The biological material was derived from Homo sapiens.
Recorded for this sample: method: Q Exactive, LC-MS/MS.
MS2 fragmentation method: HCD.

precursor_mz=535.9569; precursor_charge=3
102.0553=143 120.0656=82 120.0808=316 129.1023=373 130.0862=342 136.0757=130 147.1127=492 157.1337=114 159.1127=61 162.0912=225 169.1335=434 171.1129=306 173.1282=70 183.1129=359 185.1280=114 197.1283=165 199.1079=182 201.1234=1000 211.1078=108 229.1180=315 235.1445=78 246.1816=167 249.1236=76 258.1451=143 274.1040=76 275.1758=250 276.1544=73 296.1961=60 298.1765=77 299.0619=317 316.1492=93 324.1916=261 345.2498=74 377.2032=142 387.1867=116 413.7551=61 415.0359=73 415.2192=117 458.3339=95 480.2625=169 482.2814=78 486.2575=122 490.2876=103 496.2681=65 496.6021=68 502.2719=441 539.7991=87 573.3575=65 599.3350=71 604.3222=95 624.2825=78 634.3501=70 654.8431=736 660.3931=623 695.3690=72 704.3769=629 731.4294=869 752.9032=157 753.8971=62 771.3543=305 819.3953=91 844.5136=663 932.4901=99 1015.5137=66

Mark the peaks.
147.1127 y1+; 276.1544 y2+; 377.2032 y3+; 490.2876 y4+; 660.3931 y6+; 482.2814 y8++; 539.7991 y9++; 604.3222 y10++; 654.8431 y11++; 704.3769 y12++; 752.9032 y13++; 502.2719 y13+++; 199.1079 b2+; 298.1765 b3+; 129.1023 y1-H2O+; 130.0862 y1-NH3+; 258.1451 y2-H2O+; 695.3690 y12-H2O++; 171.1129 a2+; 102.0553 imm E; 120.0808 imm F

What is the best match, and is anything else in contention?
TPVTEDRFGILTEK
Estimated confidence: firm
Runners-up: none close